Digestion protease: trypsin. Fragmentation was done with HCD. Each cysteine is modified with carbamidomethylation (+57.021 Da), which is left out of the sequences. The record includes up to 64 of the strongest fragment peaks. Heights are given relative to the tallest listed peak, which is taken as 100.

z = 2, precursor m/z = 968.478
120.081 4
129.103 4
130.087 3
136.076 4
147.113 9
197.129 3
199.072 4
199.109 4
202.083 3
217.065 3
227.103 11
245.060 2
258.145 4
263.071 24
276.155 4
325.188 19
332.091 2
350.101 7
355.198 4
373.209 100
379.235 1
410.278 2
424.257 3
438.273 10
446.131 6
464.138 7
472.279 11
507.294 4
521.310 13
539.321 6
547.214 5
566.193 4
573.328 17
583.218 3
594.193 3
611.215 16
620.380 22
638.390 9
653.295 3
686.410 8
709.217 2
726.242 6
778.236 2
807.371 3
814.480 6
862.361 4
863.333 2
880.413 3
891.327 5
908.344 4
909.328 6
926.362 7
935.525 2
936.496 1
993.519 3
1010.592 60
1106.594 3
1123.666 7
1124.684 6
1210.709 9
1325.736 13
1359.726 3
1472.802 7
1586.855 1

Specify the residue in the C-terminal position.
Lysine, K.

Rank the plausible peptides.
M[+15.9949]DSNFDSLPVQITVPEK
Certainty: high, 99%

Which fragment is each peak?
120.081 is immonium F; 129.103 is y1-18; 130.087 is y1-17; 147.113 is y1; 197.129 is PV internal; 199.072 is b2-64; 199.109 is PE-28 internal; 202.083 is SN internal; 227.103 is PE internal; 245.060 is b2-18; 258.145 is y2-18; 263.071 is b2; 276.155 is y2; 325.188 is PVQ internal; 332.091 is b3-18; 350.101 is b3; 355.198 is y3-18; 373.209 is y3; 438.273 is LPVQ internal; 446.131 is b4-18; 472.279 is y4; 539.321 is PVQIT internal; 547.214 is b5-64; 573.328 is y5; 583.218 is a5; 594.193 is b5-17; 611.215 is b5; 638.390 is PVQITV internal; 686.410 is y6; 709.217 is b6-17; 726.242 is b6; 862.361 is b8-64; 908.344 is b8-18; 909.328 is b8-17; 926.362 is b8; 1010.592 is y9; 1123.666 is y10; 1210.709 is y11; 1325.736 is y12; 1472.802 is y13; 1586.855 is y14

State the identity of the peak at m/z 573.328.
Peak m/z 573.328 -> y5: the last 5 residues (TVPEK), charge 1+.

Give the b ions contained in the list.
b2, b3, b5, b6 and b8.

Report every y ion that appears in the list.
y1, y2, y3, y4, y5, y6, y9, y10, y11, y12, y13 and y14.

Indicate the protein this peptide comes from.
Disintegrin and metalloproteinase domain-containing protein 2 (ADAM2, Q99965), residues 16 to 32.